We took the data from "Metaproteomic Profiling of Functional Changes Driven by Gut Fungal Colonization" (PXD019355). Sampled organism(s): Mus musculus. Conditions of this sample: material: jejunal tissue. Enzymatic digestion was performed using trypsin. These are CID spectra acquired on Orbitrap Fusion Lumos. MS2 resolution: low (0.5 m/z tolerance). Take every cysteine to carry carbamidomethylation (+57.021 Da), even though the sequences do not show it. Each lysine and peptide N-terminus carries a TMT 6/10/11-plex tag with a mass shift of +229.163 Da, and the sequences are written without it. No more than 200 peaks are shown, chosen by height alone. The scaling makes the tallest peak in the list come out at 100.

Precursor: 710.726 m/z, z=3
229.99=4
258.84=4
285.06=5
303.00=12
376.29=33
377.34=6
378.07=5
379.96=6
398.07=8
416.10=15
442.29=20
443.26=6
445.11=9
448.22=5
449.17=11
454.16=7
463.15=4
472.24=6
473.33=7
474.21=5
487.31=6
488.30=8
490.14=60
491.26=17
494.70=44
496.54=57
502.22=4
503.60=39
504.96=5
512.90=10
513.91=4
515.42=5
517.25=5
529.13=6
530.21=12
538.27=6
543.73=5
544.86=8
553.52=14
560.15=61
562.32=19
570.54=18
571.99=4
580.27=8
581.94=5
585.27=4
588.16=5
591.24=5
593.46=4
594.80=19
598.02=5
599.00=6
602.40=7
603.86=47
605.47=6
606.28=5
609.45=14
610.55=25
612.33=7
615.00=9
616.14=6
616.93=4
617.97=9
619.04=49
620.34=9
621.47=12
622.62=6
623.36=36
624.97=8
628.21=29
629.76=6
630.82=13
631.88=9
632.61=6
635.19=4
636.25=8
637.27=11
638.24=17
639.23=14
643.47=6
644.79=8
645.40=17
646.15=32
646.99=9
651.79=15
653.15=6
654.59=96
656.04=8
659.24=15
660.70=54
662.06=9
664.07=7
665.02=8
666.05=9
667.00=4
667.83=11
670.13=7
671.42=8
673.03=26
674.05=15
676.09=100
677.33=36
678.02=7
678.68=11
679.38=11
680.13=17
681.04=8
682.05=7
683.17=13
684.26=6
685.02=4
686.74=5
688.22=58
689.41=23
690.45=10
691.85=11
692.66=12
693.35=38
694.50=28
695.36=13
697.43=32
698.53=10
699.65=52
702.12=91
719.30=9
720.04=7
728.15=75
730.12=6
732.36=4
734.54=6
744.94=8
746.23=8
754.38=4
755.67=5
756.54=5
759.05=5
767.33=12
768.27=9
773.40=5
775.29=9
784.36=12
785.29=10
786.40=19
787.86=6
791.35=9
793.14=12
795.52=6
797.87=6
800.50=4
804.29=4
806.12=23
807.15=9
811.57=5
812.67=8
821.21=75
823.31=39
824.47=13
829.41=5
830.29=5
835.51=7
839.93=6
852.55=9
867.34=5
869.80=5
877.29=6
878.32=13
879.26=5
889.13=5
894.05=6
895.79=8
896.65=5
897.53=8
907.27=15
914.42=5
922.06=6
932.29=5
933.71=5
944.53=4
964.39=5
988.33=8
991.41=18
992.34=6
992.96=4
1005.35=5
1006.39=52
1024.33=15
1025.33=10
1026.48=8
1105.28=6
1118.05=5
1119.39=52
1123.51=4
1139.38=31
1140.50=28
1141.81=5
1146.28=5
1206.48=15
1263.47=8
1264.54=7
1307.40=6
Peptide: VIPVEEENPAFWNK, high
PTMs: only the fixed ones
Molecular formula: C94[13C]8H154N20[15N]2O27
Cleavages seen: 11 of 13
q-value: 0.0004
Neutral mass: 2129.156 Da
Order taken from the database: V1-I2, P3-V4
Labelled peaks: y1 at 376.29; y1 isotope at 377.34; b2 at 442.29; b2 isotope at 443.26; y2 at 490.14; y2 isotope at 491.26; y7²⁺ at 553.52; y8²⁺ at 617.97; b9²⁺ at 619.04; b4-H2O at 620.34; b4 at 638.24; b10²⁺ at 654.59; y3-NH3 at 659.24; y3 at 676.09; b11²⁺ at 728.15; b5 at 767.33; b12²⁺ at 821.21; y4 at 823.31; y4 isotope at 824.47; b6-H2O or b13²⁺ at 878.32; y6 at 991.41; y6 isotope at 992.34; b8 at 1139.38; b8 isotope at 1140.50